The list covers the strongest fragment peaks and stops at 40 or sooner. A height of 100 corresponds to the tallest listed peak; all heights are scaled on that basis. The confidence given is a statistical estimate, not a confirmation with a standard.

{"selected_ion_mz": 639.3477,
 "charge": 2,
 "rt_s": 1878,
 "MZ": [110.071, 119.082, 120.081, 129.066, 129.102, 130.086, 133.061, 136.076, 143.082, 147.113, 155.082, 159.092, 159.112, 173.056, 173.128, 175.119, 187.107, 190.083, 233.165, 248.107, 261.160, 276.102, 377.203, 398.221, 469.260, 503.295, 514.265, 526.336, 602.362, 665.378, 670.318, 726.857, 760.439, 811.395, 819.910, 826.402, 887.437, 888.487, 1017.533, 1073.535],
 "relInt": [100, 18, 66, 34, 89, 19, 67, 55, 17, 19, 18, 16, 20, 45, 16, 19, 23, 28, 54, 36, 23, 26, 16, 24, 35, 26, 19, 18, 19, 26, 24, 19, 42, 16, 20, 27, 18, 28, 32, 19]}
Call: IFEQSAVTNIR (high)
Calculated mass: 1276.6776 Da | Backbone bonds with an ion: 6 of 10 | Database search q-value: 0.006
Interpreted peaks: 120.08: F immonium | 175.12: y1 | 233.17: a2 | 261.16: b2 | 503.30: y4 | 602.36: y5 | 760.44: y7 | 888.49: y8 | 1017.53: y9

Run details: Protease used: trypsin. The instrument was Q Exactive, and the fragmentation method was HCD.